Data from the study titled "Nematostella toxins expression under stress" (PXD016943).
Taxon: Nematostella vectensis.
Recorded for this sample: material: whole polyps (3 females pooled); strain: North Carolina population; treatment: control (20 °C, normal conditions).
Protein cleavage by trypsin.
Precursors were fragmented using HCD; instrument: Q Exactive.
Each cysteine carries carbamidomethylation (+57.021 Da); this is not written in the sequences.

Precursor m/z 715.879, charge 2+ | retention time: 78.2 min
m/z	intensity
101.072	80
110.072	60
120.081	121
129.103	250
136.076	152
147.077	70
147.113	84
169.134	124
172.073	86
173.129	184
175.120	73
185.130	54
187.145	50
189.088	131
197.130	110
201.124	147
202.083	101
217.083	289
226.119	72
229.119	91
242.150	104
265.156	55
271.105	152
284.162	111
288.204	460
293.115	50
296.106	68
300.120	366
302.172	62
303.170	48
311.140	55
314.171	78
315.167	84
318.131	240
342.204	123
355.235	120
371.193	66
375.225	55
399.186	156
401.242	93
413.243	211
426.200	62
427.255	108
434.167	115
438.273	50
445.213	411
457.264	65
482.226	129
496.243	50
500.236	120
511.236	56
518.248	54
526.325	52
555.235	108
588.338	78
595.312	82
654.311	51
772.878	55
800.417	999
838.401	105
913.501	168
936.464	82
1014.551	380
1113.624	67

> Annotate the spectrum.
m/z 800.417: y7
m/z 1014.551: y9
m/z 300.120: b3-H2O
m/z 217.083: b2
m/z 129.103: y1-H2O
m/z 318.131: b3
m/z 913.501: y8
m/z 399.186: b4-H2O
m/z 189.088: a2
m/z 500.236: b5-H2O
m/z 284.162: internal-TVT-H2O
m/z 147.113: y1
m/z 588.338: y5
m/z 1113.624: y10
m/z 457.264: y4-NH3
m/z 426.200: internal-PDNV
m/z 302.172: internal-TVT
m/z 375.225: y3
m/z 518.248: b5
m/z 654.311: internal-PDNVEV

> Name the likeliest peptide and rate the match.
SETVTIPDNVEVK (99%)

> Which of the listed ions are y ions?
y1, y3, y5, y7, y8, y9 and y10.